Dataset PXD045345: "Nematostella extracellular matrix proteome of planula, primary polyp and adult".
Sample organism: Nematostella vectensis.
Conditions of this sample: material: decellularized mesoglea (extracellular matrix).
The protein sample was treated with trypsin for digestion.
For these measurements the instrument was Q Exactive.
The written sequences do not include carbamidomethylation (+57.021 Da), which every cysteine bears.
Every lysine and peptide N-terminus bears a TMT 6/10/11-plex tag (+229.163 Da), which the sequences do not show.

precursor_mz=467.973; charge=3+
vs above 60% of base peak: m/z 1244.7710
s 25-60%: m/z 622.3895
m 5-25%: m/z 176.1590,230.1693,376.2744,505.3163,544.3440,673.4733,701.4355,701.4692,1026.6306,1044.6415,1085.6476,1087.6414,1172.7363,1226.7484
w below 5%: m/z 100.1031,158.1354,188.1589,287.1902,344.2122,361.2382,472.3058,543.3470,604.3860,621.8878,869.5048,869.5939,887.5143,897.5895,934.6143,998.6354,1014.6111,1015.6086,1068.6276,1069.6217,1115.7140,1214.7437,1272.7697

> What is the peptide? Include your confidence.
GGKPVEK
How sure: almost certain
Other candidates: none in contention

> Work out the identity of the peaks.
230.1693 (cleaved tag) | 701.4355 (y4) | 673.4733 (a3) | 376.2744 (y1) | 701.4692 (b3) | 1026.6306 (b6) | 505.3163 (y2) | 869.5939 (a5) | 897.5895 (b5) | 1115.7140 (y6) | 998.6354 (a6) | 287.1902 (b1) | 344.2122 (b2) | 604.3860 (y3)

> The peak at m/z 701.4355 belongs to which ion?
mz=701.4355; ion=y4; description=the last 4 residues (PVEK), charge 1+